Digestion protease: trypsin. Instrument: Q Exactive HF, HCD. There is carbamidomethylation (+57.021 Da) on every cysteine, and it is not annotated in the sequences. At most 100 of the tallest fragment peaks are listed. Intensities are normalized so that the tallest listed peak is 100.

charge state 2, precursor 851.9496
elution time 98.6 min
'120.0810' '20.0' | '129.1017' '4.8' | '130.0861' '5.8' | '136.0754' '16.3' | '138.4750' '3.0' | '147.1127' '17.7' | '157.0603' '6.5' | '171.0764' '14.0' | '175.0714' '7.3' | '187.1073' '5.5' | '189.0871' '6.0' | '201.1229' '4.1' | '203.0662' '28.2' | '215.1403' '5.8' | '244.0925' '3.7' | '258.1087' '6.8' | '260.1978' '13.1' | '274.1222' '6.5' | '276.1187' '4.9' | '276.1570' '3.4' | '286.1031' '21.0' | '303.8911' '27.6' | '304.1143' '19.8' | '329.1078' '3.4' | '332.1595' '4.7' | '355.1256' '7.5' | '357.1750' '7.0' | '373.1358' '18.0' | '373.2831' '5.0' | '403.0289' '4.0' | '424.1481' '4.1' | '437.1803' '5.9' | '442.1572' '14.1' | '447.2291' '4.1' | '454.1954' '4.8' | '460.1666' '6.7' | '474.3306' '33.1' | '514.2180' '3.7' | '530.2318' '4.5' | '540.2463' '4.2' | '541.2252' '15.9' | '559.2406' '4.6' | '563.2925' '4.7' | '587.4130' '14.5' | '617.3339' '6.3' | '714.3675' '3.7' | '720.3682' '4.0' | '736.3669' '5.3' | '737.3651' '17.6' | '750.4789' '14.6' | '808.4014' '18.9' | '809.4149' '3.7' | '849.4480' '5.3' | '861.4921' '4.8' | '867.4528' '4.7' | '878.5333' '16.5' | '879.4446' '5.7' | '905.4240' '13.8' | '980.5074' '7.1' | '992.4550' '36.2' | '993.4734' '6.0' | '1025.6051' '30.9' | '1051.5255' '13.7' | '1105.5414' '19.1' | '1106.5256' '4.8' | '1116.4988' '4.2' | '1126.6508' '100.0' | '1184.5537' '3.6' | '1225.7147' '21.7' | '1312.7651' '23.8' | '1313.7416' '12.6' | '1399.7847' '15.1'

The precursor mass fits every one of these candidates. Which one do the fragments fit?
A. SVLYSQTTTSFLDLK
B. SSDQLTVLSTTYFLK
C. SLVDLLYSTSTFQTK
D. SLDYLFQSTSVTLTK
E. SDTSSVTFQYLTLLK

E.

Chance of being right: 99%
Annotated peaks:
ion	m/z
y9	1126.6508
y4	474.3306
y8	1025.6051
b2	203.0662
y11	1312.7651
y10	1225.7147
b3-H2O	286.1031
imm. F	120.0810
b3	304.1143
b4-H2O	373.1358
y1	147.1127
y7	878.5333
imm. Y	136.0754
y12	1399.7847
y6	750.4789
y5	587.4130
int. TS-H2O	171.0764
y2	260.1978
a2	175.0714
b5-H2O	460.1666
int. TS	189.0871
y1-NH3	130.0861
int. LT	215.1403
int. SV	187.1073
y3	373.2831
a3	276.1187
y1-H2O	129.1017
b6-H2O	559.2406
int. TFQY	540.2463
b10	1116.4988
int. VT	201.1229